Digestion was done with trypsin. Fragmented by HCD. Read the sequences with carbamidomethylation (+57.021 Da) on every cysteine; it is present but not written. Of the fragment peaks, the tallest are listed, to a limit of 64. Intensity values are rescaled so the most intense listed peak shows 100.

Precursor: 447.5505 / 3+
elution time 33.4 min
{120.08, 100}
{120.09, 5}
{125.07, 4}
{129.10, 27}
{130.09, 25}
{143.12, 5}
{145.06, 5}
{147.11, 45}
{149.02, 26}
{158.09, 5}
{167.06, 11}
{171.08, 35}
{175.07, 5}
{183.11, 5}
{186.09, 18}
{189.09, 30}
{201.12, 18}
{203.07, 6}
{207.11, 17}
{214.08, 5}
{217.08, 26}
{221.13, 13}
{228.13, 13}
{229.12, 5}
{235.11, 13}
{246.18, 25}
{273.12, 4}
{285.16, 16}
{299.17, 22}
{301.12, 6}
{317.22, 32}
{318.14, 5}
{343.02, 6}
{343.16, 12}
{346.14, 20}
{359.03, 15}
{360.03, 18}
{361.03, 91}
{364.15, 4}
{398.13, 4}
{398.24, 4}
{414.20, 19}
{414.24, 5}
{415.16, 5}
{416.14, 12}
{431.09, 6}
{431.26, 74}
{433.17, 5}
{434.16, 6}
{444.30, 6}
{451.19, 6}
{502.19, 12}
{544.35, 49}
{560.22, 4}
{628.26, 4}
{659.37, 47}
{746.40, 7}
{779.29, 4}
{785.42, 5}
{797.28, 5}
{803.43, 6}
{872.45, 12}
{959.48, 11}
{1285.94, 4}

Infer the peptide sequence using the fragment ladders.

For precursor m/z 447.5505 and charge 3+: neutral mass 1339.630 Da.

y series, C-terminal residue first, counted from water plus a proton (19.018):
y1 147.11: +128.09 = K
y2 246.18: +99.07 = V
y3 317.22: +71.04 = A
y4 431.26: +114.04 = N
y5 544.35: +113.09 = L/I
y6 659.37: +115.02 = D
y7 746.40: +87.03 = S
y8 803.43: +57.03 = G
From the last y ion up to MH+: 537.21 = a gap that this step does not resolve

Start at 1.007 (a proton) and follow the b series from the N-terminus:
b2 217.08: +216.07 = maybe D + T, or E + S; order not shown
b3 364.15: +147.07 = F
b4 451.19: +87.04 = S

From b 451.19, y 803.43 and the neutral mass: 87.02 = S

The steps fix {216.07}FSSGSDLNAVK, where a mass stands for residues that they leave open. Each L may be isoleucine.

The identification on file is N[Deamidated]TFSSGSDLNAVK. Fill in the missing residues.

Gap 216.07 -> N[Deamidated]T (216.075)
The whole peptide comes to 1339.626 Da, against 1339.630 measured.

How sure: 0.99
Fragment ions: 120.08 = imm. F, 129.10 = y1-H2O, 130.09 = y1-NH3, 145.06 = int(SG), 147.11 = y1, 158.09 = int(NA-CO), 175.07 = int(SS), 186.09 = int(NA), 189.09 = a2, 201.12 = int(DL-CO), 203.07 = int(SD), 207.11 = int(FS-CO), 217.08 = b2, 228.13 = int(LN), 229.12 = int(DL), 235.11 = int(FS), 246.18 = y2, 285.16 = int(NAV), 299.17 = int(LNA), 317.22 = y3, 343.16 = int(DLN), 346.14 = b3-H2O, 364.15 = b3, 398.24 = int(LNAV), 414.20 = int(DLNA), 431.26 = y4, 433.17 = b4-H2O, 434.16 = b4-NH3, 451.19 = b4, 544.35 = y5, 659.37 = y6, 746.40 = y7, 779.29 = b8-H2O, 785.42 = y8-H2O, 803.43 = y8, 872.45 = y9-H2O, 959.48 = y10-H2O